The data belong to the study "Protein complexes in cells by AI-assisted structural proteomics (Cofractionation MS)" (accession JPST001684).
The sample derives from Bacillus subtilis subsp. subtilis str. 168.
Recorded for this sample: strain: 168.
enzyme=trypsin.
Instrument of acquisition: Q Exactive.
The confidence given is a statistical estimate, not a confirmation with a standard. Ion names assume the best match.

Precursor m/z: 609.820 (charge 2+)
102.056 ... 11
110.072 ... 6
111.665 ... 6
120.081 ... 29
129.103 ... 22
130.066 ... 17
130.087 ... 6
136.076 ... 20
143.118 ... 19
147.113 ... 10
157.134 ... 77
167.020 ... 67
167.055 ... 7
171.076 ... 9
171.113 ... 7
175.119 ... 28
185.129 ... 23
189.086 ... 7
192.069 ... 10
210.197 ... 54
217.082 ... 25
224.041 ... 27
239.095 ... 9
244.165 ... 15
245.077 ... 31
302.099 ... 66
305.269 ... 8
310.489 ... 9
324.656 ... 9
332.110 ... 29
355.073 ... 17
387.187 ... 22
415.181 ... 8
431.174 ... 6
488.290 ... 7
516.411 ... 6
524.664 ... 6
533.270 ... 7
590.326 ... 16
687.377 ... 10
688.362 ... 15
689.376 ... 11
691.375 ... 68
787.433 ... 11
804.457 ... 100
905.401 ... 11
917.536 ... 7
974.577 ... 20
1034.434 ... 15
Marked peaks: 175.119 y1 +R, 590.326 y6, 691.375 y7 +T, 804.457 y8 +L, 917.536 y9 +I, 245.077 b2 +N[Deamidated]E, 302.099 b3 +G, 415.181 b4 +I, 787.433 y8-NH3, 217.082 a2, 387.187 a4, 102.056 Imm-E
Call: N[Deamidated]EGILTSTGAVR, probability 98%
Elemental formula: C50H87N15O20
Calculated mass: 1217.6252 Da
Bond coverage: 6 of 11
Measured neutral mass: 1217.625 Da